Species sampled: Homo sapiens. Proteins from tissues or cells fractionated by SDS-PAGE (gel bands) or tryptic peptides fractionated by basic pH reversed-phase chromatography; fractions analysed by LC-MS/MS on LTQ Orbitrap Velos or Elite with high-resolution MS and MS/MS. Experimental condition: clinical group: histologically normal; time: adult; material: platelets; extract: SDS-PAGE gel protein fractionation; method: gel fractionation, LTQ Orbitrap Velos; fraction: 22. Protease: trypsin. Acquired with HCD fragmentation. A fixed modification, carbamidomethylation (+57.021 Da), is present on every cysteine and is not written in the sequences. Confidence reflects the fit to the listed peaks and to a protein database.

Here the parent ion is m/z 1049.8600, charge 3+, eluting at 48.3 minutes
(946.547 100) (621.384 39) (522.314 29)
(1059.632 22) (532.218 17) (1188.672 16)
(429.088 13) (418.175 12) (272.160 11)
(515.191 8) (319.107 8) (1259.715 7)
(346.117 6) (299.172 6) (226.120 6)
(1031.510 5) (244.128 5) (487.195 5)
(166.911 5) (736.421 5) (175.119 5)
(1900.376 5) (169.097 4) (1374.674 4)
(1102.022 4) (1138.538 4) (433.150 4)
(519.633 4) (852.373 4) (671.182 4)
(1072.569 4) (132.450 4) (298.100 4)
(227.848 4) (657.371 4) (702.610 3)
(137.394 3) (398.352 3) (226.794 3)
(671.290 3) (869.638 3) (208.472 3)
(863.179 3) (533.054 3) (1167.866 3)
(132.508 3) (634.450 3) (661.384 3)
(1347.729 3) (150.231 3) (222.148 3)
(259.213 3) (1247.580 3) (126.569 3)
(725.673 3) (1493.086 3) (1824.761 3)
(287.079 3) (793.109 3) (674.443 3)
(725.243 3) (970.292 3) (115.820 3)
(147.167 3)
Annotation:
mz,ion
169.097,int PA
175.119,y1
226.120,int GPA
418.175,b4
515.191,b5-17
522.314,y4
532.218,b5
621.384,y5
657.371,y12-17^2
852.373,b17-17^2
946.547,y8
1059.632,y9
1138.538,b11
1188.672,y10
1259.715,y11
1374.674,b13
Candidate peptides:
1) (carb)-VSGMNPSSVVHHVSDSGPAAELPLDVPHIR (90%)
Modified residues: carbamylation on the N-terminus
Theoretical neutral mass: 3146.5567 Da
Precursor mass error: +0.5 ppm
Bond coverage: 11 of 29
Protein match: Trem-like transcript 1 protein (TREML1, Q86YW5)
Position in protein: 204-233
Species: Homo sapiens
Observed mass: 3146.558 Da